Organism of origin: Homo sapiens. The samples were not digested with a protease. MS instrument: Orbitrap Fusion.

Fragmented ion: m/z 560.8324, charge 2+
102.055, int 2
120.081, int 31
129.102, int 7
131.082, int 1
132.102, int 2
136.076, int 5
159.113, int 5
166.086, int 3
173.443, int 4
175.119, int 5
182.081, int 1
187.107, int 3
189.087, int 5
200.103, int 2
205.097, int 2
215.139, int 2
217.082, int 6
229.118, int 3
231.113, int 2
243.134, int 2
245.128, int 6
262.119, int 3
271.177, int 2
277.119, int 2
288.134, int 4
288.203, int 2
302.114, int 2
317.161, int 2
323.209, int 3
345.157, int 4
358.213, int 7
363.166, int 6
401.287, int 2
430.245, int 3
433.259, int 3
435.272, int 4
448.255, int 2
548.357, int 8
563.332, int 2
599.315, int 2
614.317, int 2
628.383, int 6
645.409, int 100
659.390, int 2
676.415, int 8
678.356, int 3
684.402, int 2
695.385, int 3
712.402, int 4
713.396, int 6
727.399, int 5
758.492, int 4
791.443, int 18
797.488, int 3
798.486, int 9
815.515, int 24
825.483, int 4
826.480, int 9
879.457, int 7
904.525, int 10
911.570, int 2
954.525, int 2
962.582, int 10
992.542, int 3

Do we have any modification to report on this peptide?
No, none.

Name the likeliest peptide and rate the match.
  GTFGIPFLLR, probability 0.99

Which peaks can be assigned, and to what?
imm(F) 120.08
a2 131.08
y1 175.12
internal-FG 205.10
internal-PF 245.13
y2-NH3 271.18
b3-H2O 288.13
y2 288.20
y5++ 323.21
b4-H2O 345.16
internal-IPF 358.21
b4 363.17
y3 401.29
y4 548.36
y5-NH3 628.38
y5 645.41
y6 758.49
y7-NH3 798.49
y7 815.52
y8 962.58
Likely co-fragmented peptide: SEIDQLFRI (2+), giving y1 132.10, b2 217.08, y3 435.27, y5 676.42, y6 791.44, y7 904.53